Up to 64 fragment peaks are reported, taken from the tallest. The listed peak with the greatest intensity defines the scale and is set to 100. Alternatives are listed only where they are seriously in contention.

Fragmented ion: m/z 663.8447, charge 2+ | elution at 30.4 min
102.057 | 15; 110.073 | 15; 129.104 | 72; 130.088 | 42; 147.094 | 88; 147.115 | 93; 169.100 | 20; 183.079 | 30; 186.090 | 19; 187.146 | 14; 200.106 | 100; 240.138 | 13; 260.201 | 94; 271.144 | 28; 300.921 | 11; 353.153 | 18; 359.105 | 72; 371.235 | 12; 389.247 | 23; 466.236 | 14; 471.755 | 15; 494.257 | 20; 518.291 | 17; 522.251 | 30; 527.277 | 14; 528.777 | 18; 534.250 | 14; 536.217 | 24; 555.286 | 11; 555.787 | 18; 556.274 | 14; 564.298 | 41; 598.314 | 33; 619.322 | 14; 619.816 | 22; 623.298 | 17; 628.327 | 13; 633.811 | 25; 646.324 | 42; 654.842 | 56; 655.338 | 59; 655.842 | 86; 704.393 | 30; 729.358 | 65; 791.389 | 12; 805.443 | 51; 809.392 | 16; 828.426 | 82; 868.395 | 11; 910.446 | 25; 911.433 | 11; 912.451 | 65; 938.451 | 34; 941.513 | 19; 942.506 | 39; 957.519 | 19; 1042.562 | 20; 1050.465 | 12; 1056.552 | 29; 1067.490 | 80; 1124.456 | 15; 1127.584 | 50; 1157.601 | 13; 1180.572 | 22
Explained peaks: 147.115 is y1 +K, 260.201 is y2 +L, 389.247 is y3 +E, 518.291 is y4 +E, 704.393 is y6 +SV, 805.443 is y7 +T, 942.506 is y8 +H, 471.755 is y8++, 1056.552 is y9 +N, 528.777 is y9++, 1127.584 is y10 +A, 564.298 is y10++, 628.327 is y11++ +Q, 200.106 is b2 +AQ, 271.144 is b3 +A, 522.251 is b5 +NH, 623.298 is b6 +T, 938.451 is b9 +SVE, 1067.490 is b10 +E, 534.250 is b10++, 1180.572 is b11 +L, 129.104 is y1-H2O, 130.088 is y1-NH3, 371.235 is y3-H2O, 555.286 is y10-H2O++, 555.787 is y10-NH3++, 619.322 is y11-H2O++, 619.816 is y11-NH3++, 183.079 is b2-NH3, 791.389 is b8-H2O, 1050.465 is b10-NH3, 494.257 is a5, 910.446 is a9, 654.842 is precursor-H2O++, 655.338 is precursor-NH3++, 186.090 is AN internal, 102.057 is immonium E, 110.073 is immonium H, 655.842 is precursor-NH3++ isotope
Call: AQANHTSVEELK (confidence 99%)
Mods: none
Precursor mass error: +13.0 ppm
Source protein: Endopeptidase p60 (CNY62_03815, A0A1D2L2U8)
Protein positions: 90-101
Organism: Brochothrix thermosphacta
Termini: one end was not made by the enzyme
Order not fixed by the main ion series: S7-V8

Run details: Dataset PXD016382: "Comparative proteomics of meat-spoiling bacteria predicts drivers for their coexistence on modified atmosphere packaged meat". Experimental condition: material: bacterial cells; medium: meat simulation medium; time: exponential growth phase. Digestion protease: trypsin. The fragmentation method was HCD, and the measurements were made on Q Exactive HF-X.